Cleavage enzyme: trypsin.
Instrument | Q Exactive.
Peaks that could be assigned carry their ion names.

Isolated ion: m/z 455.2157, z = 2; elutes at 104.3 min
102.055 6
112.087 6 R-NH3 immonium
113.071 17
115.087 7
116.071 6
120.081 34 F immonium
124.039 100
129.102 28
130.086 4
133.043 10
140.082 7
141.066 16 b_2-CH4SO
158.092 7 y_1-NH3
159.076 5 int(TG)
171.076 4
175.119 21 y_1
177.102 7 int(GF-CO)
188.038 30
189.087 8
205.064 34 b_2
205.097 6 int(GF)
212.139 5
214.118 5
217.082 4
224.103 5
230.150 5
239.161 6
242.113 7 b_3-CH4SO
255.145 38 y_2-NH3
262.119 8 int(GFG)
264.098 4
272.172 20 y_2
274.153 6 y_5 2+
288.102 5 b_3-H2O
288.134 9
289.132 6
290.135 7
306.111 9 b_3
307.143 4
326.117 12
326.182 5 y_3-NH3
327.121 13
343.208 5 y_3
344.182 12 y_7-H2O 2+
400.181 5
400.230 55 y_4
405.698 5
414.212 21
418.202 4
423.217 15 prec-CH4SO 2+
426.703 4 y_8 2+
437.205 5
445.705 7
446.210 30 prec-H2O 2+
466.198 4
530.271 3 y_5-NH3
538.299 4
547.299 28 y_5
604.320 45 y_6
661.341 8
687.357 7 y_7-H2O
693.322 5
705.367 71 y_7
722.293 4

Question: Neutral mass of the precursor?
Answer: 908.417 Da, found by subtracting 1.00728 from the m/z and multiplying the difference by 2.

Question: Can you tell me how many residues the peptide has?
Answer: Length: 9 residues.

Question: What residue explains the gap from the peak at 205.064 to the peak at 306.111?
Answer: Observed 101.047, residue mass 101.048, matched to threonine (T).

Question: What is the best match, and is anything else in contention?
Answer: GM(+15.99)TGFGAPR (0.99)